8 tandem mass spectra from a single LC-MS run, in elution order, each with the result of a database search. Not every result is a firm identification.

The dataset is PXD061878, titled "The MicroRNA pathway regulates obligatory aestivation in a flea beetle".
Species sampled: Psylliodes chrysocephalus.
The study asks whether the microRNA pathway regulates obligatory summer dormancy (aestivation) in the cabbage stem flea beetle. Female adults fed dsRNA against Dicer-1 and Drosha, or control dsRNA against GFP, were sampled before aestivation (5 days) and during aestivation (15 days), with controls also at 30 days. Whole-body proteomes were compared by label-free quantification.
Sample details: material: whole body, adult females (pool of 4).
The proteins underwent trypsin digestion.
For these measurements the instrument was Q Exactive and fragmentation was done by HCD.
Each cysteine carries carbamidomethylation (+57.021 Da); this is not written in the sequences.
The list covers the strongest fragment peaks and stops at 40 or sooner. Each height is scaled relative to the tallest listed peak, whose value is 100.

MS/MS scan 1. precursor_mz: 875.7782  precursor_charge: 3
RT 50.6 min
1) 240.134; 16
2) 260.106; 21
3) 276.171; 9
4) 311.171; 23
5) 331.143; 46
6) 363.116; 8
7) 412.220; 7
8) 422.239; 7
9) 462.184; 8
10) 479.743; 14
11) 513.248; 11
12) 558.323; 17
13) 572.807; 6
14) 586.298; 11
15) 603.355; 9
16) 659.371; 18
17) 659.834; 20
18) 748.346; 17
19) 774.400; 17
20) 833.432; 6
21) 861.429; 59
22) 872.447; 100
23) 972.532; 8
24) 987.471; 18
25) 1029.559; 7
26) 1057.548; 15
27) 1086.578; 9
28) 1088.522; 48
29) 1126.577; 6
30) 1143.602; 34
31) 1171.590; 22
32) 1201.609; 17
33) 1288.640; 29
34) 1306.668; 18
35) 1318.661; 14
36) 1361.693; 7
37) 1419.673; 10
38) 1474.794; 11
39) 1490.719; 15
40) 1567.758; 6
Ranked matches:
#1 ARPEYMLPVNFYGNVVDTPEGKK picked at isotope +1	0.99
Residues whose order the peaks leave open: A1-M6, P19-K23
Labelled peaks: 311.171 (PVN internal), 412.220 (PEGK internal), 479.743 (b8^2+), 558.323 (y5), 586.298 (b10^2+), 659.371 (y6), 659.834 (b11^2+), 748.346 (b6), 774.400 (y7), 833.432 (a7), 861.429 (b7), 972.532 (y9), 1029.559 (a9), 1057.548 (b9), 1086.578 (y10), 1126.577 (y11-NH3), 1143.602 (y11), 1171.590 (b10), 1288.640 (y12-H2O), 1306.668 (y12), 1318.661 (b11), 1567.758 (y14)

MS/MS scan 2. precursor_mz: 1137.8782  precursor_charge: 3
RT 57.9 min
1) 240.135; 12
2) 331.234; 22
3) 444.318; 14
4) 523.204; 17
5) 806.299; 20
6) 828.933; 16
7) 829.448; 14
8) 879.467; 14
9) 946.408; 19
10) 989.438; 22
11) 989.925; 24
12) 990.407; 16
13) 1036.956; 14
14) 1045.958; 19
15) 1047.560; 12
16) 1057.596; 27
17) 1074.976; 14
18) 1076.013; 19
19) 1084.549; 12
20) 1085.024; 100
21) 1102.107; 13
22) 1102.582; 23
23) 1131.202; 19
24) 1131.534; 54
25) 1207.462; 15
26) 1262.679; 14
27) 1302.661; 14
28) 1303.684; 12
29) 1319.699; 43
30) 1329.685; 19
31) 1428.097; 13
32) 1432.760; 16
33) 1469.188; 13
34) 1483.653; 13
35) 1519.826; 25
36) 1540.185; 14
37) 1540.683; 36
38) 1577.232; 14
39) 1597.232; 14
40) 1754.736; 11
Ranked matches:
#1 KESEGCDCLQGFQ(deam)LTHSLGGGTGSGMGTLLIAK picked at isotope +1	0.80
#2 KESEGCDCLQGFQLTHSLGGGTGSGMGTLLIAK picked at isotope +2	0.05
#3 KESEGCDCLQ(deam)GFQLTHSLGGGTGSGMGTLLIAK picked at isotope +1	0.05
Labelled peaks, taking the likeliest candidate: 240.135 (b2-H2O), 331.234 (y3), 444.318 (y4), 806.299 (b7), 828.933 (y18^2+), 879.467 (y19^2+), 946.408 (b16^2+), 989.925 (b17^2+), 1074.976 (b19^2+), 1102.582 (y23^2+), 1131.534 (precursor-H2O^3+), 1207.462 (b10), 1262.679 (y14), 1302.661 (y15-NH3), 1319.699 (y15), 1432.760 (y16), 1469.188 (y29^2+), 1519.826 (y17), 1540.683 (b30^2+), 1577.232 (y31^2+), 1597.232 (b31^2+), 1754.736 (b15)

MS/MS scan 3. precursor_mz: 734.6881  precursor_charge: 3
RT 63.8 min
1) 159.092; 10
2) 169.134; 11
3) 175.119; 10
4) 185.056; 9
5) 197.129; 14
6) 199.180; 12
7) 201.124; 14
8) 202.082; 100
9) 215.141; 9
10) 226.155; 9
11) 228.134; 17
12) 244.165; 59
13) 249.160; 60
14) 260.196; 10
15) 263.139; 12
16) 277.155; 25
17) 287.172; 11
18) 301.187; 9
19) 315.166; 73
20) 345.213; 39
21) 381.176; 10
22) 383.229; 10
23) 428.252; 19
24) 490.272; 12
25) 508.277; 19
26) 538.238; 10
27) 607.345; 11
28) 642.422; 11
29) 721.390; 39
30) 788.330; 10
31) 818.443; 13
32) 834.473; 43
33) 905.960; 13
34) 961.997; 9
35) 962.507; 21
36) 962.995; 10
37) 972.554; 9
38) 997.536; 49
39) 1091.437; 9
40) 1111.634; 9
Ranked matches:
#1 SNIISGDEDCLYLNVYTPK picked at isotope +1	0.99
Residues whose order the peaks leave open: S1-N2, S5-C10, P18-K19
Labelled peaks: 185.056 (b2-NH3), 201.124 (IS internal), 202.082 (b2), 226.155 (y2-H2O), 228.134 (NI internal), 244.165 (y2), 249.160 (LY-CO internal), 263.139 (VY internal), 277.155 (LY internal), 287.172 (a3), 315.166 (b3), 345.213 (y3), 428.252 (b4), 508.277 (y4), 607.345 (y5), 721.390 (y6), 834.473 (y7), 997.536 (y8), 1091.437 (b10)

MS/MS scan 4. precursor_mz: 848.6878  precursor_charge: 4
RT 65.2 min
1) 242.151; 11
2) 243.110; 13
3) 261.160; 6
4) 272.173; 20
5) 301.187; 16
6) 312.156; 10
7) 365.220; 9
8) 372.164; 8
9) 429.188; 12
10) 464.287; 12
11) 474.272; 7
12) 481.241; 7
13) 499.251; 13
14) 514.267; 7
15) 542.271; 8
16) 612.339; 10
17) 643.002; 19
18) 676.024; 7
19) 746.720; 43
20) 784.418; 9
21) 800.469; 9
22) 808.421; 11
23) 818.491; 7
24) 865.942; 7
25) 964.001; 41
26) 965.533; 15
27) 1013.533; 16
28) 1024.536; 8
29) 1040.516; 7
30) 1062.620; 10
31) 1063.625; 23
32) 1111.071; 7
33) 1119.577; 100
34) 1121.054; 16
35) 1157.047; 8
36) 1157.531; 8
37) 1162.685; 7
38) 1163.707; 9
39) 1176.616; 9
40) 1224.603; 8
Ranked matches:
#1 VPPAVPGVTFLSGGQSEEEATINLNAM(ox)NLHPGK picked at isotope +1	0.85
Residues whose order the peaks leave open: V1-A4, P6-T9, S12-I22, N23-L24, N25-H30, P31-K33
Labelled peaks: 301.187 (y3), 365.220 (b4), 464.287 (b5), 499.251 (y9^2+), 800.469 (b9-H2O), 818.491 (b9), 965.533 (b10), 1157.047 (y22^2+), 1224.603 (y11)

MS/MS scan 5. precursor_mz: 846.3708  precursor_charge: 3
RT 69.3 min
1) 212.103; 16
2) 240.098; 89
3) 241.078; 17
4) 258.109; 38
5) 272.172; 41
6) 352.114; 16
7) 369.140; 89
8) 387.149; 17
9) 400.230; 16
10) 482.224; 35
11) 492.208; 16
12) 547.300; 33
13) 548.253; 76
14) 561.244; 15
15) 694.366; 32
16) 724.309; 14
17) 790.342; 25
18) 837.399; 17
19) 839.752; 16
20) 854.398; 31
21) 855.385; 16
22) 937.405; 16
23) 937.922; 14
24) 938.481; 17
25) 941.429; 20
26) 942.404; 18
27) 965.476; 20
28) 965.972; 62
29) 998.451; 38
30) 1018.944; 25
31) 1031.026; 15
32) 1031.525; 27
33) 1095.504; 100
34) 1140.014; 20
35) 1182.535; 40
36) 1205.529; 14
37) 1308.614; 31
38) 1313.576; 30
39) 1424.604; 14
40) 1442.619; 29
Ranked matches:
#1 EQELYFFHEMSPGSCFFQPR picked at isotope +1	0.99
Residues whose order the peaks leave open: E1-Q2, P19-R20
Labelled peaks: 240.098 (b2-H2O), 241.078 (b2-NH3), 258.109 (b2), 272.172 (y2), 369.140 (b3-H2O), 387.149 (b3), 400.230 (y3), 482.224 (b4-H2O), 547.300 (y4), 548.253 (y9^2+), 561.244 (FFHE internal), 694.366 (y5), 790.342 (y13^2+), 854.398 (y6), 937.405 (y15^2+), 941.429 (y7), 998.451 (y8), 1018.944 (y16^2+), 1095.504 (y9), 1140.014 (y18^2+), 1182.535 (y10), 1205.529 (b9-H2O), 1313.576 (y11), 1442.619 (y12)

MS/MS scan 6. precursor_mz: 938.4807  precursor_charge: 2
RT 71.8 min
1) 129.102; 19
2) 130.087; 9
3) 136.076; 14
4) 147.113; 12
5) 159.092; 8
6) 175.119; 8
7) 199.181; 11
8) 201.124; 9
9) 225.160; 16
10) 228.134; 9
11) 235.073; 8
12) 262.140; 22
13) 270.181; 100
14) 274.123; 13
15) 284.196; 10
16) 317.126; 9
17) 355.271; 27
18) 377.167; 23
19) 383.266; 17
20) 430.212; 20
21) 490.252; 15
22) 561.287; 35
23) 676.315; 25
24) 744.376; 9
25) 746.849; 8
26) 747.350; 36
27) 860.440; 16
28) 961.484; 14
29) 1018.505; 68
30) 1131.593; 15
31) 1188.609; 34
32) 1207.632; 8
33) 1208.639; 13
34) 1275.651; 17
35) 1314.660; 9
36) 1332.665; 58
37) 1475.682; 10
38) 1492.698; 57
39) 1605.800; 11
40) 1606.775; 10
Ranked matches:
#1 VGIICGSGLGTLADALDDK picked at isotope +1	0.99
Residues whose order the peaks leave open: V1-I3
Labelled peaks: 129.102 (a2), 130.087 (y1-NH3), 147.113 (y1), 228.134 (GLG internal), 262.140 (y2), 270.181 (b3), 274.123 (IC internal), 284.196 (GII internal), 355.271 (a4), 377.167 (y3), 383.266 (b4), 490.252 (y4), 561.287 (y5), 676.315 (y6), 744.376 (b8), 746.849 (y15^2+), 747.350 (y7), 860.440 (y8), 961.484 (y9), 1018.505 (y10), 1131.593 (y11), 1188.609 (y12), 1275.651 (y13), 1314.660 (b14), 1332.665 (y14), 1475.682 (y15-NH3), 1492.698 (y15)

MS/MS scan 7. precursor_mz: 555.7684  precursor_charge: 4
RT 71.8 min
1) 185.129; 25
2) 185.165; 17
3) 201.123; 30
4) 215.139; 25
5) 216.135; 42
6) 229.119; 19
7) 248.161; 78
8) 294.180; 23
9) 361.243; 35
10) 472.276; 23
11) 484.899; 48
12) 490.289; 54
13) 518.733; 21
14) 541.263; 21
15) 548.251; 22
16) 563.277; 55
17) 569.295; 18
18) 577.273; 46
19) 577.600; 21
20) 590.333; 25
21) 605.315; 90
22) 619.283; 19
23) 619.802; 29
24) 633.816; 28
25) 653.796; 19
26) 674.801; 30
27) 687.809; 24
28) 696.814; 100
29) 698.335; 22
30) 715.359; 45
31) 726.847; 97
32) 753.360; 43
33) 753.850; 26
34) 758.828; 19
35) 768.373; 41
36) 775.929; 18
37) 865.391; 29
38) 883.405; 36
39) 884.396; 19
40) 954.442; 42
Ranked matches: none found

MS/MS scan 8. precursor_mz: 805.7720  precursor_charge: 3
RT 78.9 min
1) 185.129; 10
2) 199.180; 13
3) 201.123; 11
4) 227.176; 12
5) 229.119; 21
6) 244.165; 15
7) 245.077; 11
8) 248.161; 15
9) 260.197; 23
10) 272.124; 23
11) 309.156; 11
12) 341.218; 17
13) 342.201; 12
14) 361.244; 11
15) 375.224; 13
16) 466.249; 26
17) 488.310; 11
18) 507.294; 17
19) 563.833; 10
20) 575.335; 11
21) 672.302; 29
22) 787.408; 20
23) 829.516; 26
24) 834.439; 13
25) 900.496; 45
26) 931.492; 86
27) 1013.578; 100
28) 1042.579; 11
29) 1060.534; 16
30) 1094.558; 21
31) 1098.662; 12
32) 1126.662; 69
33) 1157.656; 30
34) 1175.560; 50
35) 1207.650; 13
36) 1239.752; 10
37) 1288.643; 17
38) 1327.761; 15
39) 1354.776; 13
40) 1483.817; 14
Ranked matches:
#1 ALFSRPDLLLLDEPTNMLDIK picked at isotope +1	0.99
Residues whose order the peaks leave open: A1-L2, F3-R5, P6-D7, T15-M17, I20-K21
Labelled peaks: 185.129 (b2), 199.180 (LL-CO internal), 201.123 (DL-CO internal), 227.176 (LL internal), 229.119 (DL internal), 245.077 (DE internal), 260.197 (y2), 342.201 (DLL internal), 375.224 (y3), 466.249 (y8^2+), 488.310 (y4), 507.294 (b9^2+), 563.833 (b10^2+), 575.335 (b5), 672.302 (PTNMLD internal), 787.408 (b7), 834.439 (y7), 900.496 (b8), 931.492 (y8), 1013.578 (b9), 1060.534 (y9), 1098.662 (a10), 1126.662 (b10), 1175.560 (y10), 1207.650 (precursor^2+), 1239.752 (b11), 1288.643 (y11), 1354.776 (b12), 1483.817 (b13)